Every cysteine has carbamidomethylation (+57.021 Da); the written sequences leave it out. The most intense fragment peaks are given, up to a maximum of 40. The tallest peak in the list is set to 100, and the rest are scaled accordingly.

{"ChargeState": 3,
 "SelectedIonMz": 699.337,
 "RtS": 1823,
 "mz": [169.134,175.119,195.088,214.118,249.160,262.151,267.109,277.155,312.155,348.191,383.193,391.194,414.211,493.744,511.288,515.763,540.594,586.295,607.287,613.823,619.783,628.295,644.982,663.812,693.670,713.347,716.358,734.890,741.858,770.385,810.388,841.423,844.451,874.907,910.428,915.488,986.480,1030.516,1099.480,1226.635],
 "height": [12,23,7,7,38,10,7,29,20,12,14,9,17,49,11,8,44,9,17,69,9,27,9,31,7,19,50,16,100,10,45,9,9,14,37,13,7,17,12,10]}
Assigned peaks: y(1) +R (175.119), y(8) (986.480), y(8)^2 (493.744), y(11)^2 +PGD (628.295), y(12)^2 +A (663.812), y(13)^2 +V (713.347), y(14)^2 +G (741.858), y(15)^2 +H (810.388), y(16)^2 +E (874.907), y(17)^2 +A (910.428), y(17)^3 (607.287), y(18)^3 +L (644.982), b(2) +YL (277.155), b(3) +A (348.191), b(7) (770.385), b(8) +A (841.423), y(11)-NH3^2 (619.783), a(2) (249.160), internal-HG (195.088), internal-EH (267.109)
Suggested sequence: YLAEHGVAPGDFNSYGSRR, firm, 99%
Modified residues: none
Elemental formula: C92H134N28O29
Theoretical neutral mass: 2094.9872 Da
Intensity explained: 58%
Cleavages seen: 10 of 18
Measured neutral mass: 2094.989 Da
Residues whose order the peaks leave open: P9-D11, F12-R18

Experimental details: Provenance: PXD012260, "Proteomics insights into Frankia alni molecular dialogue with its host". Species of origin: Frankia alni ACN14a. Sample conditions: strain: ACN14a. Protease used: trypsin. Measurements were performed with Q Exactive as the instrument.